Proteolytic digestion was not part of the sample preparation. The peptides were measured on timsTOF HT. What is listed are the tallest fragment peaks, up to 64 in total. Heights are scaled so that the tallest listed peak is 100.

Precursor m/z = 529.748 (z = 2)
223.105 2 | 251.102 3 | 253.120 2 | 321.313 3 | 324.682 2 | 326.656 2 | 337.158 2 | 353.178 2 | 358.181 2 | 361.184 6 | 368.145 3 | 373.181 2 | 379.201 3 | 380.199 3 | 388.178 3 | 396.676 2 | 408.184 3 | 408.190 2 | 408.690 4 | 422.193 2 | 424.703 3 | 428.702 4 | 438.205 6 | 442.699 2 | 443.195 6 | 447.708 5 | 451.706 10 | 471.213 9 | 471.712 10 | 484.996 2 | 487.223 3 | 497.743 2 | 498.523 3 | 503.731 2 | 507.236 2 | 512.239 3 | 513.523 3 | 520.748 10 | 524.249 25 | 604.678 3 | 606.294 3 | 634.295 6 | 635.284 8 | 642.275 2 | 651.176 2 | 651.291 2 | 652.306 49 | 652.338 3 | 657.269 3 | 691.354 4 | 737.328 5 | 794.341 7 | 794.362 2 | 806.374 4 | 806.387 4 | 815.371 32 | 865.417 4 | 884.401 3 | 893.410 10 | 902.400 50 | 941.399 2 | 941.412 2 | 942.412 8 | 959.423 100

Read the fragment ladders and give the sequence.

The precursor sits at m/z 529.748 with charge 2+, so the neutral mass is 1057.481 Da.

y series, C-terminal end first, starting from the mass of water plus a proton (19.018):
y2 253.120: +234.102 = tentatively A + Y, or F + S, or H + P, order unknown
y3 368.145: +115.025 = D
y4 524.249: +156.104 = R
y5 652.306: +128.057 = Q
y6 815.371: +163.065 = Y
y7 902.400: +87.029 = S
y8 959.423: +57.023 = G
MH+ minus the last y ion: 99.07 = V

b series, N-terminal residue first, counted from a proton (1.007):
b(n) 691.354: +690.347 = an unresolved gap
b(n) 806.374: +115.020 = D
b(n) 893.410: +87.036 = S
Remaining mass between the last b ion and MH+ - H2O: 147.07 = F

The assignment is VGSYQRDSF, and calculation gives its mass as 1057.483 Da.

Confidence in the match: 0.99
What each peak is: 251.102 -> SY internal; 253.120 -> y2+; 326.656 -> y5++; 368.145 -> y3+; 408.190 -> y6++; 438.205 -> b8-H2O++; 442.699 -> y7-H2O++; 443.195 -> y7-NH3++; 451.706 -> y7++; 471.213 -> y8-H2O++; 471.712 -> y8-H2O++ 13C; 520.748 -> parent-H2O++; 524.249 -> y4+; 634.295 -> y5-H2O+; 635.284 -> y5-NH3+; 652.306 -> y5+; 691.354 -> b6+; 806.374 -> b7+; 815.371 -> y6+; 865.417 -> a8+; 884.401 -> y7-H2O+; 893.410 -> b8+; 902.400 -> y7+; 941.412 -> y8-H2O+; 942.412 -> y8-NH3+; 959.423 -> y8+